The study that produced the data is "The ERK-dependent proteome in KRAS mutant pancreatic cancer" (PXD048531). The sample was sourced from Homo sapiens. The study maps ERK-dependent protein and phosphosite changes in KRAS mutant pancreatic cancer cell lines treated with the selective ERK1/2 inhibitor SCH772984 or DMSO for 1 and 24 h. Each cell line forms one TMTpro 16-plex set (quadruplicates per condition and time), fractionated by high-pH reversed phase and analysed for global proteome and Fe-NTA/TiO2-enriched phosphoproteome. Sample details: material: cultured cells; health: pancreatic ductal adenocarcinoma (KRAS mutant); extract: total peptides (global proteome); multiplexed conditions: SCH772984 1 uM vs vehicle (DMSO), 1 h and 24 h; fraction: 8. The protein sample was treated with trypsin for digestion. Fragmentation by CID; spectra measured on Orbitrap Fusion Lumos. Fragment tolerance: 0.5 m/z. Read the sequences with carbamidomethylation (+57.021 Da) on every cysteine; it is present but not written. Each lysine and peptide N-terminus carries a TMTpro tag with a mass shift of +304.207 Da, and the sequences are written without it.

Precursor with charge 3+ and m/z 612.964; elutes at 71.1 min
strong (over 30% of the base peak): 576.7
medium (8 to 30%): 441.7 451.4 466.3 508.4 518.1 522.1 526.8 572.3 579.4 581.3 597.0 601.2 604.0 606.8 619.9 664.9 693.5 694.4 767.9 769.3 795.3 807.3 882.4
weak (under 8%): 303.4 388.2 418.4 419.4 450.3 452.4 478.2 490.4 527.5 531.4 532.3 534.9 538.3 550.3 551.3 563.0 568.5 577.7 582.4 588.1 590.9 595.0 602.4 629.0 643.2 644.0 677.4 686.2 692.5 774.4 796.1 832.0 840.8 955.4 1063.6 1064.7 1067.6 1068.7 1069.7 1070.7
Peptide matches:
1. N(+0.98)GEYLCTLDYQR [very likely, 90%]
PTMs: deamidation on N1; Theoretical neutral mass: 1835.8685 Da; Share of listed intensity explained: 22%; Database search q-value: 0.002; From protein: Actin-binding LIM protein 1 (ABLIM1, O14639); Taxon: Homo sapiens; Neutral mass: 1835.870 Da; Order not fixed by the main ion series: N1-Y4
Fragment matches: 466.3 [y3], 522.1 [b6 2+], 534.9 [y8 2+], 572.3 [b7 2+], 581.3 [y4], 582.4 [y4 iso1], 619.9 [b8-H2O 2+], 629.0 [b8 2+], 767.9 [b10 2+], 769.3 [b4], 795.3 [y6], 832.0 [b11 2+], 882.4 [b5], 955.4 [y7], 1068.7 [y8]